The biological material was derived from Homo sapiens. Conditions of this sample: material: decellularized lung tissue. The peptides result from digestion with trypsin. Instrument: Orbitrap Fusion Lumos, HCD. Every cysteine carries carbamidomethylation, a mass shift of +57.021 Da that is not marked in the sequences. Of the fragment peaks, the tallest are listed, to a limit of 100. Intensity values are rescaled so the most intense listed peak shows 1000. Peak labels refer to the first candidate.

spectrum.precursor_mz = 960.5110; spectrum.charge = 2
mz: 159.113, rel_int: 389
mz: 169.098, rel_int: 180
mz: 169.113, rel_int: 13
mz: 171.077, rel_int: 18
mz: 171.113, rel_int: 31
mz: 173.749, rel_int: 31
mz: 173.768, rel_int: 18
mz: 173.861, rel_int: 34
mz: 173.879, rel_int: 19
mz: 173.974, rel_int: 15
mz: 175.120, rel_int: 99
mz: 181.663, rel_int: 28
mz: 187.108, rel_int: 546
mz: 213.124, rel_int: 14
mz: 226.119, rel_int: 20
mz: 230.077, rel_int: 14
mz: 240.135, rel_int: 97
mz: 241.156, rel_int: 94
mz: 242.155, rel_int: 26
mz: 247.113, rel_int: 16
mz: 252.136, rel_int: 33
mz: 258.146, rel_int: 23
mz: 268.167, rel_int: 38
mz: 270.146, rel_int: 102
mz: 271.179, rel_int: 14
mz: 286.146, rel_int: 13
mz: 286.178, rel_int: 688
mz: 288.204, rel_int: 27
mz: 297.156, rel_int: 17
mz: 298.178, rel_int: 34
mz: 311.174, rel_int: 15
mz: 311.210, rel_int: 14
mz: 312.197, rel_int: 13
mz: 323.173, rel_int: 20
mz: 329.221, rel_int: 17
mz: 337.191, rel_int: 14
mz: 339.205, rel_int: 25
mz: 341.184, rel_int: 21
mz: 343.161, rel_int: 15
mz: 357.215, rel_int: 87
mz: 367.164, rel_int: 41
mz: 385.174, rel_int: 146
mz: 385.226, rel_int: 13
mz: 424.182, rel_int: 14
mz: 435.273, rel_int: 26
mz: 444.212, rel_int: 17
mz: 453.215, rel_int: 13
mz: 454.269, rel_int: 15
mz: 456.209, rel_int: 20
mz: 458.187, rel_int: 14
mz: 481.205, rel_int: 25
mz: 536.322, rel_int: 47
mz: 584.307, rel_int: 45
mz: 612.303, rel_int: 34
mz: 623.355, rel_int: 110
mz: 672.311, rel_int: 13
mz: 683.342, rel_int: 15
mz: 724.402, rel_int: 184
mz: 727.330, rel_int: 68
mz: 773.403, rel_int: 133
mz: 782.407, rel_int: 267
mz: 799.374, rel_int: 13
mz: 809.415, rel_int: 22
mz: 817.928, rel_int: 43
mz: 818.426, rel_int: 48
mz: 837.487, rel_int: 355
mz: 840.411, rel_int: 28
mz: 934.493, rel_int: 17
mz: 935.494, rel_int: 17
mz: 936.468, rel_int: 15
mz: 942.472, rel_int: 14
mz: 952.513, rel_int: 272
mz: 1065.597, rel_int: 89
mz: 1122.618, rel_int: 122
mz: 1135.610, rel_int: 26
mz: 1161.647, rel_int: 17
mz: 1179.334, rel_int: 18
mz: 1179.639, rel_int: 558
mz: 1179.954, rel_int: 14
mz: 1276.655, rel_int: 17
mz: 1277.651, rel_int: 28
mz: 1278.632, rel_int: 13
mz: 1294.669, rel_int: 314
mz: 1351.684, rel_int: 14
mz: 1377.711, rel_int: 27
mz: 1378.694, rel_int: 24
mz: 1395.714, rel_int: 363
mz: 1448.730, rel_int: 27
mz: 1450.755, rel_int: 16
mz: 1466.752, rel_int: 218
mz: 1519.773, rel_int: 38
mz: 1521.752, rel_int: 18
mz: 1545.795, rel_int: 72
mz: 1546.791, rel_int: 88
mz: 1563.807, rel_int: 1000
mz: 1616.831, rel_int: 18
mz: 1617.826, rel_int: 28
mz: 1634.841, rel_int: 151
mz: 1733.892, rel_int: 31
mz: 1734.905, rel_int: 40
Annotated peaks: 159.113 is a2, 169.098 is b2-18, 171.113 is int. VA, 175.120 is y1, 187.108 is b2, 230.077 is int. DGG, 240.135 is int. APA, 252.136 is int. PAT-18, 268.167 is b3-18, 270.146 is int. PAT, 271.179 is y2-17, 286.178 is b3, 288.204 is y2, 329.221 is a4, 339.205 is b4-18, 341.184 is int. APAT, 343.161 is int. DGGL, 357.215 is b4, 385.174 is int. PATD, 435.273 is y3, 454.269 is b5, 536.322 is y4, 623.355 is y5, 724.402 is y6, 773.403 is y15-18(2+), 782.407 is y15(2+), 809.415 is y16-17(2+), 817.928 is y16(2+), 818.426 is y16(2+) isotope, 837.487 is y7, 935.494 is y8-17, 952.513 is y8, 1065.597 is y9, 1122.618 is y10, 1179.639 is y11, 1276.655 is y12-18, 1277.651 is y12-17, 1294.669 is y12, 1377.711 is y13-18, 1378.694 is y13-17, 1395.714 is y13, 1466.752 is y14, 1545.795 is y15-18, 1546.791 is y15-17, 1563.807 is y15, 1616.831 is y16-18, 1617.826 is y16-17, 1634.841 is y16
Peptide matches:
#1 SVVAPATDGGLN(+0.98)LTSTFLR (0.99)
Formula: C84H138N22O29
Calculated mass: 1919.0000 Da
Matched intensity: 86%
Protein's organism: Homo sapiens
Observed mass: 1919.007 Da